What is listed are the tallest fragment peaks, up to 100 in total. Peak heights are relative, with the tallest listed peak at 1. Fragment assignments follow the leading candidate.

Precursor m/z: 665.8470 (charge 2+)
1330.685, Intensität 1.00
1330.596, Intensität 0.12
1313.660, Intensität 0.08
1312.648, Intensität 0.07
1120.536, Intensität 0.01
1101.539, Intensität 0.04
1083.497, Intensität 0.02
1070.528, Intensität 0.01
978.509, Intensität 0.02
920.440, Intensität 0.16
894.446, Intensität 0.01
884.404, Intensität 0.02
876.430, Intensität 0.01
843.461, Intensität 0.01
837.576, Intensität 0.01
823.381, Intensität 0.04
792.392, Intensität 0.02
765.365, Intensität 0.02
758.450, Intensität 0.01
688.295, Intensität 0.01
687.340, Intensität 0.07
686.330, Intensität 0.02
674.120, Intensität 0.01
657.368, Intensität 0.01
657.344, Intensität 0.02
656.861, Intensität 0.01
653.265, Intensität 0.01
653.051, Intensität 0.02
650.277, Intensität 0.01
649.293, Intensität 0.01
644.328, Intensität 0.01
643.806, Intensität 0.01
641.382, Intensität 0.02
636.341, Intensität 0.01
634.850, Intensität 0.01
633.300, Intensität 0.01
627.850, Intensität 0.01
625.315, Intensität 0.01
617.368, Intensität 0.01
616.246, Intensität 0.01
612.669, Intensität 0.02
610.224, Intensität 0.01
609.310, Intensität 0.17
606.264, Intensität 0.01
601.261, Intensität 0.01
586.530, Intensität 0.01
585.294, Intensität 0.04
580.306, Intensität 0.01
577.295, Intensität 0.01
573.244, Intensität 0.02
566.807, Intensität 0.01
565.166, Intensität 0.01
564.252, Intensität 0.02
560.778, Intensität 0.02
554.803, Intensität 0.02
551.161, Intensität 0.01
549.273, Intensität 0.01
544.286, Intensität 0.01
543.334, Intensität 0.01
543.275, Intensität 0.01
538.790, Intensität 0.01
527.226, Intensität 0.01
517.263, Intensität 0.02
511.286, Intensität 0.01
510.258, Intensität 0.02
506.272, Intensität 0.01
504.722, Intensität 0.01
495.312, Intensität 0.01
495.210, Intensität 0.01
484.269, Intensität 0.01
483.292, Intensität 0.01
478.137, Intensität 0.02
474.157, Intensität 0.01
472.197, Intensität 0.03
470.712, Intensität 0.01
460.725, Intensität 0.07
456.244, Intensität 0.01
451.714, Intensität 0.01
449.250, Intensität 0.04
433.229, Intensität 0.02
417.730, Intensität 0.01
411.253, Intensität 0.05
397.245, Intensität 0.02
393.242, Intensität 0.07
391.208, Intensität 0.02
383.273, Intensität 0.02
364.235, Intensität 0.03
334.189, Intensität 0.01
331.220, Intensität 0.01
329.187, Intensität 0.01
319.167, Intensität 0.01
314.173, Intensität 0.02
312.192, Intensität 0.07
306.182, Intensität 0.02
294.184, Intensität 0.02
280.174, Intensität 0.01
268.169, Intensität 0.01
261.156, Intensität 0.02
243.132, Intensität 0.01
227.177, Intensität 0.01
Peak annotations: 472.197 (y4), 573.244 (y5 +T), 686.330 (y6 +L), 823.381 (y7 +H), 920.440 (y8 +P), 460.725 (y8^2), 510.258 (y9^2 +V), 1120.536 (y10 +T), 560.778 (y10^2), 609.310 (y11^2 +P), 312.192 (b3 +IPT), 411.253 (b4 +V), 758.450 (b7 +PHL), 451.714 (y8-18^2), 294.184 (b3-18), 393.242 (b4-18), 657.344 (prec-17^2), 1330.685 (prec), 334.189 (int(VPH)), 449.250 (int(PHLT))
Candidate: IPTVPHLTC(cam)VGH (99%)
Formula: C59H95N17O16S | Calculated monoisotopic mass: 1329.6863 Da | Error: -5.2 ppm | Matched intensity: 56% | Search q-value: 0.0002 | Measured neutral mass: 1329.679 Da

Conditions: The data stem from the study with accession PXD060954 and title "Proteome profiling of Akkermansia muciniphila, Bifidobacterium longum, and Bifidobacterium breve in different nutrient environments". Species sampled: Akkermansia muciniphila ATCC BAA-835. Sample conditions: strain: ATCC BAA-835; treatment: monoculture; medium: BHI base medium; material: cell pellet; time: 24 h. The proteins were cleaved with trypsin. Instrument | timsTOF Pro.